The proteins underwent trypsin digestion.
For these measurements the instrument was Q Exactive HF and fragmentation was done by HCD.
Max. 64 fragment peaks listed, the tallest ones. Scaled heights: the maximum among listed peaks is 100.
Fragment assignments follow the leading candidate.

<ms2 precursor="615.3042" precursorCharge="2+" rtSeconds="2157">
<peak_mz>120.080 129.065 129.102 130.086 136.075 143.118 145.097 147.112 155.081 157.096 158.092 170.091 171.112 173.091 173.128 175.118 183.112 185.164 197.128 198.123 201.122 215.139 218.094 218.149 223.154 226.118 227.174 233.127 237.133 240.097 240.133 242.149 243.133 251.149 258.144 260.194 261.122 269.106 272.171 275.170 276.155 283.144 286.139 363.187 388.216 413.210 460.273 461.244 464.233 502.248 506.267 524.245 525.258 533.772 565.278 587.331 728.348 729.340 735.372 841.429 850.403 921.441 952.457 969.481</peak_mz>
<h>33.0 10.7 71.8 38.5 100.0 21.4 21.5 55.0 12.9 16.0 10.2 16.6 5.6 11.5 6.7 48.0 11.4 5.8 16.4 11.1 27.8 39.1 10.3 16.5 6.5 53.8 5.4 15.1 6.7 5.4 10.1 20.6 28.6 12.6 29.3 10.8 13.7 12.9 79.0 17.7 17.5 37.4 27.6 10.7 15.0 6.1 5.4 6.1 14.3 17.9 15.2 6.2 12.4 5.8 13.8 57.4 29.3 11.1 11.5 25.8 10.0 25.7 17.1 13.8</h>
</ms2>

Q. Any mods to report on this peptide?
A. None to report.

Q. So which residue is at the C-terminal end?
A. Lysine (K).

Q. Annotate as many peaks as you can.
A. 129.10 y1-H2O, 130.09 y1-NH3, 136.08 Imm-Y, 147.11 y1, 233.13 a2, 258.14 y2-H2O, 261.12 b2, 276.16 y2, 283.14 y5++, 363.19 y3, 464.23 y4, 525.26 y9-NH3++, 533.77 y9++, 565.28 y5, 728.35 y6, 841.43 y7, 850.40 b7-NH3, 952.46 y8-NH3, 969.48 y8

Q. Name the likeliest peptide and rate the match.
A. YPQIYTTSEK, probability 0.99

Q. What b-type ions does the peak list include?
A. b2.

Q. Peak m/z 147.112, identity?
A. m/z 147.112 is identified as y1, representing the last residue (K), charge 1+.

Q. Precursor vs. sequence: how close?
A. Theoretical m/z 615.3061; mass error -3.0 ppm.

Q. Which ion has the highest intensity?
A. Ion Imm-Y is the peak at m/z 136.075: the immonium ion of tyrosine.